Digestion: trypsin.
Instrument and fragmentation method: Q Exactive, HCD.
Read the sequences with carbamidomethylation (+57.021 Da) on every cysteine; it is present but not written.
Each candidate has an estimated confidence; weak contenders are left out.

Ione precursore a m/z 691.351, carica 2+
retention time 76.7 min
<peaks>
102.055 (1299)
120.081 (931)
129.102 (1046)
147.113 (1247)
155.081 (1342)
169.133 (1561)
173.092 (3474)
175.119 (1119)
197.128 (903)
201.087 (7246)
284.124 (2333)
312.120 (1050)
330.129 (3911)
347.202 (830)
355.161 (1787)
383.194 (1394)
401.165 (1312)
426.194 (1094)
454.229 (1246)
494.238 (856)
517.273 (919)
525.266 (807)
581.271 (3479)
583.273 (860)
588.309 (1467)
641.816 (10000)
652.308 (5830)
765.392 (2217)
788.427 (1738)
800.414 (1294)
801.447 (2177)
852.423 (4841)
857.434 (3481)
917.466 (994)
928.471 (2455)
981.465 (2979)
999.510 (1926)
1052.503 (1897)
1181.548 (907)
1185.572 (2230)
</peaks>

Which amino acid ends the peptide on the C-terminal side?
K, lysine.

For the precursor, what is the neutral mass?
Computed: 1380.687 Da. Method: (m/z − 1.00728) × 2.

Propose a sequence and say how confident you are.
VPGEAAGPNAELEK, probability 0.99

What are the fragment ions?
147.113 y1 +K | 800.414 y7 | 857.434 y8 +G | 928.471 y9 +A | 999.510 y10 +A | 1185.572 y12 +GE | 641.816 y13 2+ +P | 197.128 b2 +VP | 383.194 b4 +GE | 454.229 b5 +A | 525.266 b6 +A | 129.102 y1-H2O | 169.133 a2 | 284.124 internal PGE | 355.161 internal PGEA | 102.055 E immonium
Probable second peptide in the scan: AEEAESLASM(+15.99)TAR (2+), giving 175.119 y1 | 201.087 b2 | 330.129 b3 | 347.202 y3 | 401.165 b4 | 494.238 y4 | 581.271 y5 | 652.308 y6 | 765.392 y7 | 852.423 y8 | 981.465 y9 | 1052.503 y10 | 1181.548 y11